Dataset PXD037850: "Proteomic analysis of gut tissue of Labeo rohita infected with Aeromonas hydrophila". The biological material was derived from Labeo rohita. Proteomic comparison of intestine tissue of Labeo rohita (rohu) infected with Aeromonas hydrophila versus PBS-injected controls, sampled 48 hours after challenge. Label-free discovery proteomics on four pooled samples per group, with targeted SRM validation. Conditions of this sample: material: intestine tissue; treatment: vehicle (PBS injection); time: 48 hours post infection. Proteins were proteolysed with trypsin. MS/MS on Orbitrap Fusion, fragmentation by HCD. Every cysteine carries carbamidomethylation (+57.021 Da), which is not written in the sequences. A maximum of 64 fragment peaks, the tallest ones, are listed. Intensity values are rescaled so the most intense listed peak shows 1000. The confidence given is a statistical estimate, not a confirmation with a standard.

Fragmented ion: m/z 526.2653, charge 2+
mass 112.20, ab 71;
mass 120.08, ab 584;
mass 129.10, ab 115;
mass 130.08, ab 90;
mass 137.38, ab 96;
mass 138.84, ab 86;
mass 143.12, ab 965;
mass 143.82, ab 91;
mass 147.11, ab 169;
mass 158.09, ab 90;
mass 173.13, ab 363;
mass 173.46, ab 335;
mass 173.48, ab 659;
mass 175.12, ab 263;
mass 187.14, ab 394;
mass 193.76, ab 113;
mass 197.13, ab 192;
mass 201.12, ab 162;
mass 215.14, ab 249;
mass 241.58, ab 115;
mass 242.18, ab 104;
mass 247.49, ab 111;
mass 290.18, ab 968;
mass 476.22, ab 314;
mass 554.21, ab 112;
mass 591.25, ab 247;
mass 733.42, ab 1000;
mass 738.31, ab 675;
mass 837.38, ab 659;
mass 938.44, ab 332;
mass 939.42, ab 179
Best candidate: LTVFDWDR (prob. 0.99)
Modifications: none
Precursor error: +2.5 ppm
Intensity explained: 46%
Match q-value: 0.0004
Measured neutral mass: 1050.516 Da
Fragment matches: {"y5": 738.31, "y6": 837.38, "immonium F": 120.08, "a2": 187.14, "internal TV-CO": 173.13, "y7": 938.44, "y3": 476.22, "y1": 175.12, "b2": 215.14, "y4": 591.25, "b2-H2O": 197.13, "internal TV": 201.12, "y1-NH3": 158.09}